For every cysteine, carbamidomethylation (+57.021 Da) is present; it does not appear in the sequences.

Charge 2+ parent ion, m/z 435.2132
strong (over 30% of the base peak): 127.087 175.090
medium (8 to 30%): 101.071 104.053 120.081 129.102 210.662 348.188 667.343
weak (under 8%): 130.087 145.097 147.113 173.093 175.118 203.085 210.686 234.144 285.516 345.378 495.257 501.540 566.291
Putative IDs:
#1 AMTAFNSK (0.99)
PTMs: none; Formula: C37H60N10O12S; Precursor error: +0.6 ppm; Cleavages seen: 6 of 7; Protein's organism: Cupriavidus necator
Peak assignments:
a2	175.090
y1-H2O	129.102
immonium M	104.053
immonium F	120.081
y6	667.343
y3	348.188
y1	147.113
y5	566.291
b2	203.085
y4	495.257
y2	234.144
internal-TA	173.093
internal-TA-CO	145.097
y1-NH3	130.087

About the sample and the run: Species sampled: Cupriavidus necator H16. Conditions of this sample: strain: Re2058/pCB113 (derived from H16); material: promoter pull-down eluate from crude protein extract; medium: mineral salts medium with canola oil and urea; treatment: promoter DNA pull-down. Proteins were digested with trypsin. MS instrument: Q Exactive HF. Fragment m/z values are singly charged equivalents where a charge could be assigned, and as recorded otherwise.